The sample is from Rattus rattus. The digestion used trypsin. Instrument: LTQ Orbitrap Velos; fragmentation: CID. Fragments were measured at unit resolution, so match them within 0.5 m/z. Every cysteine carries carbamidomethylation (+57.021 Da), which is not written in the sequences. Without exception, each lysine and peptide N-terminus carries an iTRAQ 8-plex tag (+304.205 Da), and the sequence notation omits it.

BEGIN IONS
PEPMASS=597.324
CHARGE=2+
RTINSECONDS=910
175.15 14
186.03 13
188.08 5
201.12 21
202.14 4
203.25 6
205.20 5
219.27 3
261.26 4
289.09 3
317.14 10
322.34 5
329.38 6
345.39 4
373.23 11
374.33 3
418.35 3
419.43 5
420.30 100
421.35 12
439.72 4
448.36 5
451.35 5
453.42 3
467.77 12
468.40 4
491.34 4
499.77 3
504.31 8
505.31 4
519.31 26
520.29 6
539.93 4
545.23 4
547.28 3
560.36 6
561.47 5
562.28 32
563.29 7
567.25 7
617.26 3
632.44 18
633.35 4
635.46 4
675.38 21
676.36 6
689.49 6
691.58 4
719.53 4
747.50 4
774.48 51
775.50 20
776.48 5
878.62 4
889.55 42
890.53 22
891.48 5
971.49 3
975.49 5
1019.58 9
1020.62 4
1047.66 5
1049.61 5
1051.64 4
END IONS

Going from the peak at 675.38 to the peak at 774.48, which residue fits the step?
The step is 99.10; valine (V) has residue mass 99.07 and matches it.

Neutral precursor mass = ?
In daltons, 1192.633, from (m/z − 1.00728) × 2.

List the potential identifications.
DVIGSQDR
Match confidence: 99%

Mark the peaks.
175.15 (y(1)), 418.35 (y(3)), 420.30 (b(1)), 421.35 (b(1) isotope), 491.34 (a(2)), 519.31 (b(2)), 520.29 (b(2) isotope), 545.23 (y(5)-NH3), 562.28 (y(5)), 563.29 (y(5) isotope), 632.44 (b(3)), 633.35 (b(3) isotope), 675.38 (y(6)), 676.36 (y(6) isotope), 689.49 (b(4)), 774.48 (y(7)), 775.50 (y(7) isotope), 776.48 (b(5)), 1019.58 (b(7)), 1020.62 (b(7) isotope)

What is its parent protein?
Ubiquitin carboxyl-terminal hydrolase 54 (Usp54, Q6IE24, Rattus norvegicus), residues 1095 to 1102.

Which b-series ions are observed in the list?
b1, b2, b3, b4, b5 and b7.

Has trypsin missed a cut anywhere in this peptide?
No missed sites.